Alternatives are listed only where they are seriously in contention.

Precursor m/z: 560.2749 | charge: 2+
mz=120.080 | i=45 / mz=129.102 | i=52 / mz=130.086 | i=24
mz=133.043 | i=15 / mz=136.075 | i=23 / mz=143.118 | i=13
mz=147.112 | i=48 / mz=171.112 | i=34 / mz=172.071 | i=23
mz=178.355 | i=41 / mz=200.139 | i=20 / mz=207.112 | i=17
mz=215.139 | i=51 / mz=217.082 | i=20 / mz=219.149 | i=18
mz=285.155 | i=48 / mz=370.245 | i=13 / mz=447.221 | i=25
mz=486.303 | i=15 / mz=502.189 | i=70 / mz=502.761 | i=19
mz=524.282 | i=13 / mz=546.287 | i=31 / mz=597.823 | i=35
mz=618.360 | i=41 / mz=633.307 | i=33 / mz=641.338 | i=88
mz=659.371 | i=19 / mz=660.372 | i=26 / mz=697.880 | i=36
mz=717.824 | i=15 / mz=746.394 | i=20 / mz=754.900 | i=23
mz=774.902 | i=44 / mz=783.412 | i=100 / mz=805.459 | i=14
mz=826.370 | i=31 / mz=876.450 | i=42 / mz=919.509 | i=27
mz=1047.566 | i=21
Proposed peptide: DRDDPGLGFK
Assignment confidence: good
Competing matches: none close
Chemical formula: C48H74N14O17
Calculated mass: 1118.5356 Da
Error: -0.3 ppm
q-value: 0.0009
Observed mass: 1118.535 Da
Residues whose order the peaks leave open: R2-D4, P5-G8
Annotation: 147.11 y1 | 618.36 y6 | 502.76 y9(2+) | 502.19 b4 | 826.37 b8 | 129.10 y1-H2O | 130.09 y1-NH3 | 120.08 immonium F
Another precursor seems to contribute: IGNLSFQNYRPNKK, charge 3, m/z 560.31; its peaks: 171.11 b2 | 285.16 b3 | 486.30 y4 | 919.51 y7 | 1047.57 y8

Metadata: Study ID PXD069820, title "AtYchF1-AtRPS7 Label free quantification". The origin of the sample is Arabidopsis thaliana. Recorded for this sample: material: whole seedlings; time: 11 days old. Proteins were subjected to digestion with trypsin. Instrument = Orbitrap Fusion Lumos; fragmentation = HCD.